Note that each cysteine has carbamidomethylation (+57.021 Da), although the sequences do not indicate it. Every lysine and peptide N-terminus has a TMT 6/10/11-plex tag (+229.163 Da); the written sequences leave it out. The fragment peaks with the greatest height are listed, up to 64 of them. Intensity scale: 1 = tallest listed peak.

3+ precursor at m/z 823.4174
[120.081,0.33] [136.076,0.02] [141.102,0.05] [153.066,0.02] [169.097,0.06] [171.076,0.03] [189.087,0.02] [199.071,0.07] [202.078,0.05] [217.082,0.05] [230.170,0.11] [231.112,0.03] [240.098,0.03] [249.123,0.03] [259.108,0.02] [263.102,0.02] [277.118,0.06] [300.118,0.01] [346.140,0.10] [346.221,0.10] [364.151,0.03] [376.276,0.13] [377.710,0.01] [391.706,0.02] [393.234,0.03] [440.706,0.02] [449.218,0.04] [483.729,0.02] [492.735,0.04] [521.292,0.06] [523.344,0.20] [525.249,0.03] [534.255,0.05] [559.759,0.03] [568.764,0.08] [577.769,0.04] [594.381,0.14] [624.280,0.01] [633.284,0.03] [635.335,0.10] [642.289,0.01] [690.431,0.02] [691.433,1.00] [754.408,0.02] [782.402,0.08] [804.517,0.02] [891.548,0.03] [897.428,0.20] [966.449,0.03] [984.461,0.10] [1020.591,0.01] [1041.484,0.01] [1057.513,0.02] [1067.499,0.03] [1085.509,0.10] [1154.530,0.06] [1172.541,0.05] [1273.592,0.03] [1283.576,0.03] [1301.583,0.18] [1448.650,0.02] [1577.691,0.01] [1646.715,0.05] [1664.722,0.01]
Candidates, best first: {"YQNFDSTSEFESIPAFK": "99%"}
Modifications: only the fixed ones
Chemical formula: C108[13C]8H168N22[15N]2O35
Calculated mass: 2467.2313 Da
Error: -0.4 ppm
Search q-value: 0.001
Marked peaks:
691.433,y4
120.081,imm. F
897.428,b5
523.344,y2
1301.583,b9
594.381,y3
376.276,y1
230.170,intact tag
346.140,SEF-H2O internal
635.335,b3
1085.509,b7
984.461,b6
346.221,y4++
782.402,b4
199.071,SE-H2O internal
277.118,EF internal
169.097,PA internal
1154.530,b8-H2O
521.292,b2
1646.715,b12-H2O
141.102,PA-CO internal
1172.541,b8
217.082,SE internal
1283.576,b9-H2O
1067.499,b7-H2O
249.123,EF-CO internal
393.234,b1
966.449,b6-H2O
891.548,y6
171.076,ST-H2O internal
1273.592,a9
364.151,SEF internal
259.108,EF-H2O internal
804.517,y5
754.408,a4
1057.513,a7
1448.650,b10
136.076,imm. Y
189.087,ST internal
263.102,FD internal
1577.691,b11
1664.722,b12
1020.591,y7

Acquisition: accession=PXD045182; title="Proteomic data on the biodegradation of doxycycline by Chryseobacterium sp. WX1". Taxon: Chryseobacterium sp. P567. Sample details: strain: WX1; material: cells; time: 24 h; medium: doxycycline degradation medium. Proteins were digested with trypsin. Fragmentation: HCD; instrument: Orbitrap Exploris 480.